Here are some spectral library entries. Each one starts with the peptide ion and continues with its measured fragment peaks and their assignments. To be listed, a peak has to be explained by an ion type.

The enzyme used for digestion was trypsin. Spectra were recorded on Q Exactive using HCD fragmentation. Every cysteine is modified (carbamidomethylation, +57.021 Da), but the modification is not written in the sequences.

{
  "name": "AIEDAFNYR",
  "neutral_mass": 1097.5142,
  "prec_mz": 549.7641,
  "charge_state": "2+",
  "ms2": [[120.08, 239, "Imm-F"], [136.08, 303, "Imm-Y"], [157.13, 1000, "a2"], [175.12, 130, "y1"], [185.13, 206, "b2"], [300.15, 24, "y4++"], [321.16, 34, "y2-NH3"], [333.16, 22, "int AFN"], [338.18, 47, "y2"], [429.20, 28, "b4"], [435.20, 46, "y3-NH3"], [452.23, 75, "y3"], [599.29, 127, "y4"], [670.33, 304, "y5"], [785.36, 176, "y6"], [896.39, 62, "y7-H2O"], [914.40, 392, "y7"]]
}
Match confidence: firm

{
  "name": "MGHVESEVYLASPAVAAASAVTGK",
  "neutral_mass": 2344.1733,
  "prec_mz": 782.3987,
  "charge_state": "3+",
  "ms2": [[129.10, 349, "y1-H2O"], [130.09, 224, "y1-NH3"], [136.08, 1000, "Imm-Y"], [147.11, 404, "y1"], [240.13, 140, "int SAV-H2O"], [256.13, 191, "int ASP"], [258.14, 107, "int SAV"], [268.17, 444, "int PAV"], [305.18, 329, "y3"], [326.13, 172, "b3"], [339.20, 106, "int PAVA"], [355.20, 156, "int SPAV"], [404.25, 143, "y4"], [425.20, 136, "b4"], [562.31, 370, "y6"], [615.35, 143, "y7-H2O"], [704.40, 584, "y8"], [752.31, 107, "b7-H2O"], [770.31, 224, "b7"], [775.43, 536, "y9"], [869.38, 704, "b8"], [874.50, 314, "y10"], [927.53, 110, "y11-H2O"], [945.53, 176, "y11"], [1032.44, 693, "b9"], [1042.59, 656, "y12"], [1129.62, 181, "y13"], [1200.66, 176, "y14"], [1216.56, 125, "b11"]]
}
Match confidence: firm

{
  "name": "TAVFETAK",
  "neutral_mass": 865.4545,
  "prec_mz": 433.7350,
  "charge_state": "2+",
  "ms2": [[120.08, 283, "Imm-F"], [129.10, 413, "y1-H2O"], [130.09, 257, "y1-NH3"], [143.12, 81, "int AV-CO"], [145.10, 1000, "a2"], [147.11, 321, "y1"], [155.08, 24, "b2-H2O"], [171.11, 27, "int AV"], [173.09, 502, "b2"], [200.14, 76, "y2-H2O"], [218.15, 183, "y2"], [219.15, 142, "int VF-CO"], [247.14, 127, "int VF"], [249.12, 65, "int FE-CO"], [254.15, 19, "b3-H2O"], [277.12, 139, "int FE"], [301.19, 24, "y3-H2O"], [318.18, 14, "int AVF"], [319.20, 308, "y3"], [360.16, 97, "int FET-H2O"], [376.19, 52, "int VFE"], [378.17, 88, "int FET"], [430.23, 91, "y4-H2O"], [447.22, 16, "int AVFE"], [448.24, 146, "y4"], [477.24, 16, "int VFET"], [530.26, 48, "b5-H2O"], [548.28, 29, "b5"], [577.30, 39, "y5-H2O"], [595.31, 439, "y5"], [676.37, 26, "y6-H2O"], [694.38, 325, "y6"], [765.41, 69, "y7"]]
}
Match confidence: firm

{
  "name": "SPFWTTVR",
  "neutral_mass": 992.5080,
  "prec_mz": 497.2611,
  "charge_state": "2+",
  "ms2": [[120.08, 935, "Imm-F"], [157.10, 700, "a2"], [157.11, 48, "y1-H2O"], [158.09, 38, "y1-NH3"], [159.09, 173, "Imm-W"], [167.08, 29, "b2-H2O"], [173.13, 75, "int TV-CO"], [175.12, 352, "y1"], [185.09, 427, "b2"], [201.12, 64, "int TV"], [217.13, 343, "int PF-CO"], [245.13, 145, "int PF"], [257.16, 90, "y2-NH3"], [274.19, 33, "y2"], [306.16, 70, "int FW-CO"], [314.15, 102, "b3-H2O"], [332.16, 126, "b3"], [334.16, 64, "int FW"], [358.21, 73, "y3-NH3"], [375.24, 105, "y3"], [453.75, 30, "y7++"], [458.27, 30, "y4-H2O"], [459.25, 33, "y4-NH3"], [476.28, 680, "y4"], [500.23, 22, "b4-H2O"], [662.36, 1000, "y5"], [809.43, 746, "y6"], [906.49, 41, "y7"]]
}
Match confidence: firm

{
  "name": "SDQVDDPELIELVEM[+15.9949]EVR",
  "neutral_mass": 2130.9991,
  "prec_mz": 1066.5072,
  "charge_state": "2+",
  "ms2": [[175.07, 181, "a2"], [175.12, 183, "y1"], [199.11, 106, "int PE-CO"], [200.14, 106, "int QV-CO"], [203.07, 413, "b2"], [213.09, 75, "int DP"], [227.10, 242, "int PE"], [228.13, 83, "int QV"], [244.09, 204, "int DQ"], [274.19, 192, "y2"], [313.12, 105, "b3-H2O"], [314.10, 94, "b3-NH3"], [331.13, 1000, "b3"], [340.19, 286, "int PEL"], [342.13, 97, "int DPE"], [343.16, 129, "int DQV"], [402.20, 141, "a4"], [430.19, 237, "b4"], [453.27, 54, "int PELI"], [457.16, 74, "int DDPE"], [458.19, 142, "int DQVD"], [486.27, 98, "y4-CH4SO"], [545.22, 102, "b5"], [550.27, 114, "y4"], [582.31, 61, "int PELIE"], [615.31, 277, "y5-CH4SO"], [642.24, 78, "b6-H2O"], [660.25, 75, "b6"], [679.31, 274, "y5"], [714.38, 168, "y6-CH4SO"], [778.38, 198, "y6"], [827.46, 93, "y7-CH4SO"], [891.46, 254, "y7"], [956.51, 281, "y8-CH4SO"], [1020.50, 552, "y8"], [1069.59, 227, "y9-CH4SO"], [1133.58, 411, "y9"], [1182.68, 168, "y10-CH4SO"], [1246.67, 183, "y10"], [1408.77, 707, "y12-CH4SO"], [1472.77, 535, "y12"], [1638.81, 180, "y14-CH4SO"], [1702.84, 100, "y14"]]
}
Match confidence: firm

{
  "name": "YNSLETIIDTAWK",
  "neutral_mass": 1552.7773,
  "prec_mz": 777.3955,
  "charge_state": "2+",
  "ms2": [[129.10, 163, "y1-H2O"], [130.09, 94, "y1-NH3"], [136.08, 1000, "Imm-Y"], [147.11, 128, "y1"], [159.09, 145, "Imm-W"], [250.12, 78, "a2"], [261.09, 179, "b2-NH3"], [278.11, 446, "b2"], [297.16, 62, "int NSL-H2O"], [312.16, 51, "int SLE-H2O"], [315.17, 55, "int NSL"], [330.17, 45, "int SLE"], [333.19, 248, "y2"], [342.20, 40, "int IID"], [347.14, 307, "b3-H2O"], [348.12, 48, "b3-NH3"], [365.15, 218, "b3"], [404.23, 83, "y3"], [431.22, 41, "int SLET"], [505.28, 201, "y4"], [620.31, 144, "y5"], [733.40, 211, "y6"], [804.37, 48, "b7-NH3"], [846.48, 109, "y7"], [947.52, 270, "y8"], [1058.55, 75, "y9-H2O"], [1076.56, 228, "y9"], [1189.65, 65, "y10"], [1276.69, 159, "y11"]]
}
Match confidence: firm